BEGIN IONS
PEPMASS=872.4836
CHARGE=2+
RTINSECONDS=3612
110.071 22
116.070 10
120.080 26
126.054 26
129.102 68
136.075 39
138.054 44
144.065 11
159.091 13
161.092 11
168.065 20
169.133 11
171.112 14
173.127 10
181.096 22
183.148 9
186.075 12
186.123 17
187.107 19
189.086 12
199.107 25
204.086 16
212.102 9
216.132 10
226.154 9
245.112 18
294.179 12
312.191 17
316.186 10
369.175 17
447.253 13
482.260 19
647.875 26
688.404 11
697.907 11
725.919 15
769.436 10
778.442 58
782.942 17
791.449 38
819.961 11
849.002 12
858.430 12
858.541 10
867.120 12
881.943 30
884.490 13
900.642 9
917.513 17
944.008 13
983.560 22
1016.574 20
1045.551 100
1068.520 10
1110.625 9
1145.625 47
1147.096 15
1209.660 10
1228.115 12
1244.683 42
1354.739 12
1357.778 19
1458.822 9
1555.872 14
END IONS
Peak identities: 447.25 y5 | 917.51 y9 | 1016.57 y10 | 1145.63 y11 | 1244.68 y12 | 1357.78 y13 | 1458.82 y14 | 1555.87 y15 | 778.44 y15(2+) | 189.09 b2 | 1354.74 b13 | 791.45 b15(2+) | 819.96 b16(2+) | 769.44 y15-H2O(2+) | 369.18 b4-H2O | 482.26 b5-H2O | 782.94 b15-NH3(2+) | 161.09 a2 | 294.18 PTL-H2O internal | 312.19 PTL internal
Assignment: STPTLVEVSRNLGKVGS
Chance of being right: 99%
Mods: none; Elemental formula: C74H130N22O26; Species: Homo sapiens; Neutral mass: 1742.953 Da

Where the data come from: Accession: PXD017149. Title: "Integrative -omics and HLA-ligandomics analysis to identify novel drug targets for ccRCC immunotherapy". Sample source (organism): Homo sapiens. Conditions of this sample: material: tumor tissue; clinical group: clear cell renal cell carcinoma; extract: HLA class II peptides (Tü39 and L243 immunoprecipitation). The workflow contained no protease digestion step. Instrument: LTQ Orbitrap; fragmentation: HCD.